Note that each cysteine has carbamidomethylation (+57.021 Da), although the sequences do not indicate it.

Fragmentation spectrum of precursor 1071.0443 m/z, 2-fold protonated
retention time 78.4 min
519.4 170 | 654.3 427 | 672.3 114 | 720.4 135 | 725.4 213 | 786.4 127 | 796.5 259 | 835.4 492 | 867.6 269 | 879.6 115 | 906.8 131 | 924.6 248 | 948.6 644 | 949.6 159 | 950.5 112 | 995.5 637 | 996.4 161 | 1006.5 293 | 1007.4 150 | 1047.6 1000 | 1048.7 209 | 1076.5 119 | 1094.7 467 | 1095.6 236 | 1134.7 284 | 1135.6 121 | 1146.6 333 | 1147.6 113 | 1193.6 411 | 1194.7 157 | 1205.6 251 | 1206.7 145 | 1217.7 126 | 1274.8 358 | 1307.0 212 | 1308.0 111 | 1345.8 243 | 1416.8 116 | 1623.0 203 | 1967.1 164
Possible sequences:
* [Gln->pyro-Glu]-QFAPQVAAAGAVVIDNSSAWR, firm
Modifications: cyclisation to pyroglutamate on the N-terminus | Elemental formula: C96H145N27O29 | Theoretical neutral mass: 2140.0702 Da | Matched intensity: 83% | Cleavages seen: 13 of 20 | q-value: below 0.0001 | Species: Cutibacterium granulosum | Precursor neutral mass: 2140.074 Da | Order not fixed by the main ion series: Q1-A3, P4-V6, N16-S17, S18-W20
Peak labels: y4 519.4, b6 654.3, y6 720.4, b7 725.4, b8 796.5, y7 835.4, b9 867.6, y18 2+ 906.8, b10 924.6, y8 948.6, y8 isotope 949.6, b11 995.5, b11 isotope 996.4, y9 1047.6, y9 isotope 1048.7, b12-H2O 1076.5, b12 1094.7, b12 isotope 1095.6, y10 1146.6, y10 isotope 1147.6, b13 1193.6, b13 isotope 1194.7, y11 1217.7, y12 1274.8, b14 1307.0, b14 isotope 1308.0, y13 1345.8, y14 1416.8, b17 1623.0, b20 1967.1

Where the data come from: Material from Cutibacterium granulosum DSM 20700 was analysed. Peptides were generated by digestion with trypsin. Fragmentation by CID; spectra measured on Orbitrap Fusion Lumos. MS2 resolution: low (0.5 m/z tolerance).